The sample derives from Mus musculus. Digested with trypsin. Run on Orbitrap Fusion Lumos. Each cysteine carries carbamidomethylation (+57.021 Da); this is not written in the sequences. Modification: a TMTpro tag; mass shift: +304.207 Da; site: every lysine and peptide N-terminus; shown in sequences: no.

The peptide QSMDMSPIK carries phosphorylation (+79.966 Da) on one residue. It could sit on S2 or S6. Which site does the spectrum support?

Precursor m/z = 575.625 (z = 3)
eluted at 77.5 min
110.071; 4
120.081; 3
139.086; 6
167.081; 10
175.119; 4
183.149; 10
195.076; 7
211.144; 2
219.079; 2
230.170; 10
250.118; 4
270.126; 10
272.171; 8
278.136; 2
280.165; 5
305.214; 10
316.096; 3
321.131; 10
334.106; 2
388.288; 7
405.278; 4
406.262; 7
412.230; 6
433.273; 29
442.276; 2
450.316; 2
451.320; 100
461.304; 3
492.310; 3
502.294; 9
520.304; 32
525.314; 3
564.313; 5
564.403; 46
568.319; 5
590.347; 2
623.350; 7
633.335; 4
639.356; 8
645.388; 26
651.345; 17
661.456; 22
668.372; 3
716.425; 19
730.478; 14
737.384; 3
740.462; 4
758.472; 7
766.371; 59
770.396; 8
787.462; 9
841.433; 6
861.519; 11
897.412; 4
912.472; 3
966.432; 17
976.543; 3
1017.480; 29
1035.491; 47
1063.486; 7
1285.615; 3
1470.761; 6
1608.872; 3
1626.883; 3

Ion evidence (b2 at 520.304, b3 at 651.345 and b4 at 766.371) fits S6, not S2. The site is S6, and the peptide is written QSMDMS[Phospho]PIK.

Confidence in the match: 0.99
Annotated peaks:
* 183.149 = internal-PI-CO
* 211.144 = internal-PI
* 219.079 = internal-SM
* 305.214 = cleaved tag
* 316.096 = internal-SMD-H2O
* 334.106 = internal-SMD
* 405.278 = a1
* 433.273 = b1
* 451.320 = y1
* 492.310 = a2
* 502.294 = b2-H2O
* 520.304 = b2
* 564.403 = y2
* 623.350 = a3
* 633.335 = b3-H2O
* 651.345 = b3
* 661.456 = y3
* 730.478 = y4-H3PO4
* 766.371 = b4
* 861.519 = y5-H3PO4
* 897.412 = b5
* 966.432 = b6-H3PO4
* 976.543 = y6-H3PO4
* 1063.486 = b7-H3PO4